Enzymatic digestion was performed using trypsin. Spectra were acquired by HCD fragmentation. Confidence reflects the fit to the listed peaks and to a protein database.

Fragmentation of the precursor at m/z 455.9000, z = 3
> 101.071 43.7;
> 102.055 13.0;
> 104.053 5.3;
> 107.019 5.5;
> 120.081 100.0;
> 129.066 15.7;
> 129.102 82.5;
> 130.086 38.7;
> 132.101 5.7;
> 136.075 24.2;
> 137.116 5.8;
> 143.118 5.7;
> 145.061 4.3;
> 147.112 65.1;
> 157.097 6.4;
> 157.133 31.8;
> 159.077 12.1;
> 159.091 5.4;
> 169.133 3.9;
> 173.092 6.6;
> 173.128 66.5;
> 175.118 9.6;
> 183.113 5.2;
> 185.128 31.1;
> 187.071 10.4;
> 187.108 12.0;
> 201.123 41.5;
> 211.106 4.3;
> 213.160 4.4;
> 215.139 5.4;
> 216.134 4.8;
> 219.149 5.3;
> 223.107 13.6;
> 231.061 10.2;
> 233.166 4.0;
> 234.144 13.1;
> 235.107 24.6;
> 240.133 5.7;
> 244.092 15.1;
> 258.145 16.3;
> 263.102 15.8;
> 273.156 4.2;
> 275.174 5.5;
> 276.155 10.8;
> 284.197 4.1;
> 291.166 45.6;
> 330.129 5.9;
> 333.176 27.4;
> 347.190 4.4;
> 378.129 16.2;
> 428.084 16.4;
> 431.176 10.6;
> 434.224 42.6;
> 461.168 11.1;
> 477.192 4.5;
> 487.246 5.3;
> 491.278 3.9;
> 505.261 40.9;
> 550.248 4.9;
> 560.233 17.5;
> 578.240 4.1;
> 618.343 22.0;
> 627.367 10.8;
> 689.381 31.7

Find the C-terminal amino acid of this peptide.
Lysine [K].

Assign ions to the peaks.
147.11 y(1) +K, 276.16 y(2) +E, 333.18 y(3) +G, 434.22 y(4) +T, 505.26 y(5) +A, 618.34 y(6) +L, 689.38 y(7) +A, 201.12 b(2) +TV, 431.18 b(4) +DN(deam), 578.24 b(5) +F, 129.10 y(1)-18, 130.09 y(1)-17, 258.15 y(2)-18, 487.25 y(5)-18, 183.11 b(2)-18, 560.23 b(5)-18, 173.13 a(2), 550.25 a(5), 157.13 internal-AL-28, 159.08 internal-TG, 173.09 internal-AT, 185.13 internal-AL, 187.07 internal-GE, 231.06 internal-DN(deam), 235.11 internal-N(deam)F-28, 263.10 internal-N(deam)F, 284.20 internal-VAL, 330.13 internal-VDN(deam), 378.13 internal-DN(deam)F, 102.06 Imm-E, 120.08 Imm-F

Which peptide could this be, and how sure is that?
{"TVDN(deam)FVALATGEK": "99%"}

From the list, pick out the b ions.
b2, b4 and b5.

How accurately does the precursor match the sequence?
The expected m/z is 455.9014, making the error -3.1 ppm.